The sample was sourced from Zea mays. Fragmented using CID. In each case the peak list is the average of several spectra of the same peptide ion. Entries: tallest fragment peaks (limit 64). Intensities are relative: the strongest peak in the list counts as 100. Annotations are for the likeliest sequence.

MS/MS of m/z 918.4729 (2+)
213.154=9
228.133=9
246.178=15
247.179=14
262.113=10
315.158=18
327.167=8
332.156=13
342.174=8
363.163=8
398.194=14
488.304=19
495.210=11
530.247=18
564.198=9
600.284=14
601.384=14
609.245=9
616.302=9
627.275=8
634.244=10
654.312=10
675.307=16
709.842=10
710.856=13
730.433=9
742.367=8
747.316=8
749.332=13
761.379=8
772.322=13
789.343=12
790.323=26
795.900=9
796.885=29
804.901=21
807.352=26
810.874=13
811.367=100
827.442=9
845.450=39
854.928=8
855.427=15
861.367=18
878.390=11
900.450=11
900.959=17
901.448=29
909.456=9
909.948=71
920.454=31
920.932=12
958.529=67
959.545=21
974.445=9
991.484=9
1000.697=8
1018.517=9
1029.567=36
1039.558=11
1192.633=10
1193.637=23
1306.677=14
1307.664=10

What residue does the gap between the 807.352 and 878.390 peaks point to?
Subtraction gives 71.038, which matches the residue mass of alanine (A) (71.037).

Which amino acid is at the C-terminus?
K, lysine.

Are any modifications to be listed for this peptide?
No, none.

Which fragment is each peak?
246.178 is y2 +VK, 488.304 is y4 +LE, 601.384 is y5 +I, 730.433 is y6 +E, 845.450 is y7 +D, 958.529 is y8 +L, 1029.567 is y9 +A, 1192.633 is y10 +Y, 1306.677 is y11 +N, 710.856 is y12++ +N, 761.379 is y13++ +T, 804.901 is y14++ +S, 228.133 is b3 +AGV, 315.158 is b4 +S, 530.247 is b6 +TN, 807.352 is b8 +NY, 878.390 is b9 +A, 991.484 is b10 +L, 827.442 is y7-H2O, 795.900 is y14-H2O++, 398.194 is b5-H2O, 627.275 is b7-NH3, 789.343 is b8-H2O, 790.323 is b8-NH3, 861.367 is b9-NH3, 974.445 is b10-NH3, 909.456 is precursor-H2O++, 909.948 is precursor-NH3++, 959.545 is y8 iso1, 1307.664 is y11 iso1

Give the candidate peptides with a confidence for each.
- AGVSTNNYALDEILEVK [0.99]

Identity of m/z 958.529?
The ion y8 gives the peak at m/z 958.529; it corresponds to the last 8 residues (LDEILEVK), charge 1+.

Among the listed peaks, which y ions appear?
y2, y4, y5, y6, y7, y8, y9, y10, y11, y12, y13 and y14.

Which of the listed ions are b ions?
b3, b4, b6, b8, b9 and b10.